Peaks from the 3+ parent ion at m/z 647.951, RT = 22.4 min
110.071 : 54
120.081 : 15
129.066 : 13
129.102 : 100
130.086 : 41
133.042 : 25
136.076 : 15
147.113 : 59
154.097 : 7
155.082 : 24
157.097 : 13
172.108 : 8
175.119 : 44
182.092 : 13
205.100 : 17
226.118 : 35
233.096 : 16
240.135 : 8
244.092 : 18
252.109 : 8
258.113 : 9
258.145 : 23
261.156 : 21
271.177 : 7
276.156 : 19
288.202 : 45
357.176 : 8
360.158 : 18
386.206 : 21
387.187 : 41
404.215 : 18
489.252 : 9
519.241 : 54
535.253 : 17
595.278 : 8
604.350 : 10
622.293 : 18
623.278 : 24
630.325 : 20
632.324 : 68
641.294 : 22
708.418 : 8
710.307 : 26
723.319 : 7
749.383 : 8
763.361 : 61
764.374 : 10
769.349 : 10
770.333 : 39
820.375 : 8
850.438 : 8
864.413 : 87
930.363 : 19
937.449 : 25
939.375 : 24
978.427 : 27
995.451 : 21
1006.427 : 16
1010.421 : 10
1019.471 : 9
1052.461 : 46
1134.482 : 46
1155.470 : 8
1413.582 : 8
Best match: QASNKEEC(+57.02)MTMLDQEK
Est. probability: 99%
Modifications: carbamidomethylation on C8
Theoretical neutral mass: 1940.8278 Da
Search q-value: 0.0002
Precursor neutral mass: 1940.831 Da
Order not fixed by the main ion series: Q1-K5, E6-C8
Fragment ions: 147.113 (y1), 276.156 (y2), 404.215 (y3), 519.241 (y4), 632.324 (y5), 763.361 (y6), 864.413 (y7), 995.451 (y8), 1413.582 (y11), 129.102 (y1-H2O), 130.086 (y1-NH3), 258.145 (y2-H2O), 386.206 (y3-H2O), 387.187 (y3-NH3), 978.427 (y8-NH3), 182.092 (b2-H2O), 641.294 (b6-NH3), 769.349 (b7-H2O), 770.333 (b7-NH3), 930.363 (b8-NH3), 172.108 (a2), 205.100 (internal-MT-CO), 233.096 (internal-MT), 244.092 (internal-DQ), 357.176 (internal-LDQ), 360.158 (internal-MLD), 133.042 (imm(C(cam)))

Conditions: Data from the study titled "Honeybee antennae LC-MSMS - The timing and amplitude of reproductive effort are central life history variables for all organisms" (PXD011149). The origin of the sample is Apis mellifera. Proteolysis: trypsin. Acquisition was done on Q Exactive.